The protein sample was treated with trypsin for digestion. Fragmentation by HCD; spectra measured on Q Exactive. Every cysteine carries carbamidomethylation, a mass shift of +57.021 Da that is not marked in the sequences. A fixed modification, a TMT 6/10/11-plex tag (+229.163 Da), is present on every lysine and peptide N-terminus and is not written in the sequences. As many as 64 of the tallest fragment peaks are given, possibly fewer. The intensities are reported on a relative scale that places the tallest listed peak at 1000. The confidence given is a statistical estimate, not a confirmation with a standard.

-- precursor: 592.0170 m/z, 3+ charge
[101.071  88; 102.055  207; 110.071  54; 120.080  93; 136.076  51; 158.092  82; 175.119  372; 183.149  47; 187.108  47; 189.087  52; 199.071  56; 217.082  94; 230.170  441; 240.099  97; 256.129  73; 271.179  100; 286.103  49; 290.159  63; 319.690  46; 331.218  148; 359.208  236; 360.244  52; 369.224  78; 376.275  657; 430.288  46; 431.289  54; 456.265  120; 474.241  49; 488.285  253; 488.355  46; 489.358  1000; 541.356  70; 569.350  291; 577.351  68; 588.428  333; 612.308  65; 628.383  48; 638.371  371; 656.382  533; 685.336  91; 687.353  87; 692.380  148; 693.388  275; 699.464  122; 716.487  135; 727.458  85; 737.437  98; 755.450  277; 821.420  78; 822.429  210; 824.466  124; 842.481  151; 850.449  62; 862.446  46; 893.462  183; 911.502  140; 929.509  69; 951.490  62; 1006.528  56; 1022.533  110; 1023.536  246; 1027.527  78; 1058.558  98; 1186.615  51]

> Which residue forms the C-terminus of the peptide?
It is lysine (K).

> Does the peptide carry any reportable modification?
The answer is no.

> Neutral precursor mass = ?
Neutral mass: 1773.029 Da; formula: (m/z − 1.00728) × 3.

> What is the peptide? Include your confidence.
#1 EPISVSSEQVLK (secure, 99%)

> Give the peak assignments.
mz,ion
376.275,y1+
489.358,y2+
588.428,y3+
716.487,y4+
456.265,b2+
569.350,b3+
656.382,b4+
755.450,b5+
842.481,b6+
929.509,b7+
1058.558,b8+
1186.615,b9+
699.464,y4-NH3+
638.371,b4-H2O+
737.437,b5-H2O+
824.466,b6-H2O+
911.502,b7-H2O+
331.218,a1+
541.356,a3+
628.383,a4+
727.458,a5+
187.108,int(SV)
189.087,int(SE-CO)
199.071,int(SE-H2O)
217.082,int(SE)
101.071,imm. Q
102.055,imm. E
230.170,tag ion

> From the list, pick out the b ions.
b2, b3, b4, b5, b6, b7, b8 and b9.

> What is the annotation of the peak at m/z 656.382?
m/z 656.382: b4+, the first 4 residues (EPIS), charge 1+.

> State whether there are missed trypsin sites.
Zero.

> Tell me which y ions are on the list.
y1, y2, y3 and y4.